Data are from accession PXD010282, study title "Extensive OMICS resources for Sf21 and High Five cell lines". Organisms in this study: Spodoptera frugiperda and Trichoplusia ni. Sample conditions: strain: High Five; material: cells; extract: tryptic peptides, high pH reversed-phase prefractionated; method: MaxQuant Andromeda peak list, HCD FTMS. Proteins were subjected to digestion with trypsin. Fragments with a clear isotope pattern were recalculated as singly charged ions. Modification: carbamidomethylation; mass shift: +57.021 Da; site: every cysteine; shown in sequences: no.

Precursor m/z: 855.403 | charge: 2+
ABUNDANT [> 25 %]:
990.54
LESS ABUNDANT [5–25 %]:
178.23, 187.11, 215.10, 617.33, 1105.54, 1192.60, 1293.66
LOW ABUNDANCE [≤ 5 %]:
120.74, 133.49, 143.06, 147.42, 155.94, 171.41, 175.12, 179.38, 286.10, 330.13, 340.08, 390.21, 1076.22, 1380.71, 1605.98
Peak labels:
175.12: y_1+ +R
390.21: y_3+ +QS
617.33: y_5+ +NI
990.54: y_8+ +PYL
1105.54: y_9+ +D
1192.60: y_10+ +S
1293.66: y_11+ +T
215.10: b_2+ +DV
330.13: b_3+ +D
187.11: a_2+
Candidate: DVDSTSDPYLNIQSR
Assignment confidence: 99%
Other candidates: nothing close
Formula: C71H112N20O29
Calculated mass: 1708.7904 Da
Share of listed intensity explained: 76%
Bonds covered: 9 of 14
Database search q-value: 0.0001
Protein: Zinc finger protein 525-like (LOC113508918, A0A7E5X591)
Location: 41-55
Organism: Trichoplusia ni
Residues whose order the peaks leave open: D1-V2, P8-L10, N11-I12, Q13-S14